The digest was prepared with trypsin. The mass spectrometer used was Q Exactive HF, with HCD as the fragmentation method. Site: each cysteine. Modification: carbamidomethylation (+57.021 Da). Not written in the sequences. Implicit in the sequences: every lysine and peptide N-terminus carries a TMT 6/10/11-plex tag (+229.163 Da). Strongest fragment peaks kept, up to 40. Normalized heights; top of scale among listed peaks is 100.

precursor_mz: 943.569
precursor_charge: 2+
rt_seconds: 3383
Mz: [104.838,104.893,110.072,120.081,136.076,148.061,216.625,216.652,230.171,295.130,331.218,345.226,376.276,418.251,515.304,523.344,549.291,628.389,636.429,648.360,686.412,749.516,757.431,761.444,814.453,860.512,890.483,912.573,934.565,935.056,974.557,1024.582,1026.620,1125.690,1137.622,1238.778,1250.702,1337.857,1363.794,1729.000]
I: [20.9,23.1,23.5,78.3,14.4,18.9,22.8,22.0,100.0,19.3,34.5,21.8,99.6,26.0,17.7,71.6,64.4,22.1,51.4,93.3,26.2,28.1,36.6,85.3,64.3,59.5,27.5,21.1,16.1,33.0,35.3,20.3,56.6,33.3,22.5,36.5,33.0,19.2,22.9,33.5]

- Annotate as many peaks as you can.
  y1 at 376.28; y2 at 523.34; y3 at 636.43; y4 at 749.52; y5 at 912.57; y6 at 1026.62; y7 at 1125.69; y8 at 1238.78; b1 at 331.22; b2 at 418.25; b3 at 549.29; b4 at 648.36; b5 at 761.44; b6 at 860.51; b7 at 974.56; b8 at 1137.62; b9 at 1250.70; b10 at 1363.79; p-H2O++ at 934.57; p-NH3++ at 935.06; Imm-F at 120.08; Imm-Y at 136.08; tag ion at 230.17

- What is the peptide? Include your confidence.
  TSMVLVNYLLFK
Certainty: very strong, 99%
Other contenders: none
Likely interfering peptide: GVEIEGPLSAQTNWDIAHMISGFE/3 at m/z 944.14, with y1 at 148.06; y2 at 295.13; b3 at 515.30; b4 at 628.39; b5 at 757.43; b6 at 814.45